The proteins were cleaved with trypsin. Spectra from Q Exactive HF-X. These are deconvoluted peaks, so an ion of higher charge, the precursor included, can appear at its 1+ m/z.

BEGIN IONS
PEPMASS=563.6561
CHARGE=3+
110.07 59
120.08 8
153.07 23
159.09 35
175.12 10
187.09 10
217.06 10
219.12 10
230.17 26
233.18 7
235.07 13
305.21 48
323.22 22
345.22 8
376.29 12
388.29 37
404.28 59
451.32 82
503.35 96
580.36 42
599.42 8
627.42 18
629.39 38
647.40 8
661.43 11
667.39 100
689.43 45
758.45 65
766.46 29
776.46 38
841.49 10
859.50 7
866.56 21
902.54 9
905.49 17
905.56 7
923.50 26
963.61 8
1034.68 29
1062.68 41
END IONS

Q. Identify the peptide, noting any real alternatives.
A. [TMTpro]-VVWSM[Oxidation]VSEK[TMTpro]
Confidence: 0.99

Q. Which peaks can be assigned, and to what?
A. immonium W (159.09), int SM[Oxidation]-H2O (217.06), int SM[Oxidation] (235.07), whole tag (305.21), a1 (376.29), b1 (404.28), y1 (451.32), b2 (503.35), y2 (580.36), a3 (661.43), y3 (667.39), b3 (689.43), b4-H2O (758.45), y4 (766.46), b4 (776.46), b5-CH4SO (859.50), b5-H2O (905.49), b5 (923.50)

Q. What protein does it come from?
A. Titin (TTN, A0A9F5I8Y1), residues 26303 to 26311.